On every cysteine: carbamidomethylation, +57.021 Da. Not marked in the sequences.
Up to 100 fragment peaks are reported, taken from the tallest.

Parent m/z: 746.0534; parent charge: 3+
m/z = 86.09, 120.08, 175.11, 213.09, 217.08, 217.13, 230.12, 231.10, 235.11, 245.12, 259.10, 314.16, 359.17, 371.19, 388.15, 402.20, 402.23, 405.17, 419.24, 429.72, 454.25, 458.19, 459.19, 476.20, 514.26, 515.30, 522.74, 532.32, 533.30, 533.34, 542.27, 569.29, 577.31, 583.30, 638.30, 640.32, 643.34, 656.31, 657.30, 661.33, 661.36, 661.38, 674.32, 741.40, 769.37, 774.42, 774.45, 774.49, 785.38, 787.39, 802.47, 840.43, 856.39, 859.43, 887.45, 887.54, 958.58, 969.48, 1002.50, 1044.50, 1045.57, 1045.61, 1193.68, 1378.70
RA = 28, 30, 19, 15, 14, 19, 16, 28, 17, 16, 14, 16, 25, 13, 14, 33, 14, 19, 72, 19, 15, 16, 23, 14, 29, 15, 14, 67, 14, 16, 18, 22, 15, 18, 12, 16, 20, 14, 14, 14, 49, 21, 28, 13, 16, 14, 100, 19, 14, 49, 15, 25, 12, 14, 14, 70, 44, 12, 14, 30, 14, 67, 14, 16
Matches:
1. QFEAPTLAEGFSAILEIPFR (near certain)
PTMs: none
Formula: C105H158N24O30
Calculated monoisotopic mass: 2235.1576 Da
Precursor error: -8.6 ppm
Cleavages seen: 11 of 19
From protein: Bifunctional polynucleotide phosphatase/kinase (PNKP, Q96T60)
Protein positions: 485-504
Organism: Homo sapiens
Explained peaks: 235.11 = int FS, 388.15 = b3-NH3, 405.17 = b3, 419.24 = y3, 459.19 = b4-NH3, 515.30 = y4-NH3, 532.32 = y4, 569.29 = int PTLAEG, 643.34 = y5-H2O, 656.31 = b6-H2O, 661.36 = y5, 674.32 = b6, 769.37 = b7-H2O, 774.45 = y6, 787.39 = b7, 840.43 = b8-H2O, 887.54 = y7, 958.58 = y8, 969.48 = b9-H2O, 1044.50 = b10, 1045.57 = y19-H2O++, 1045.61 = y9

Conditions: Source species: Homo sapiens. Sample details: strain: induced pluripotent stem cell line 606A1, passage 46; material: cell lysate. Digestion was done with trypsin. The measurements were made on TripleTOF 5600.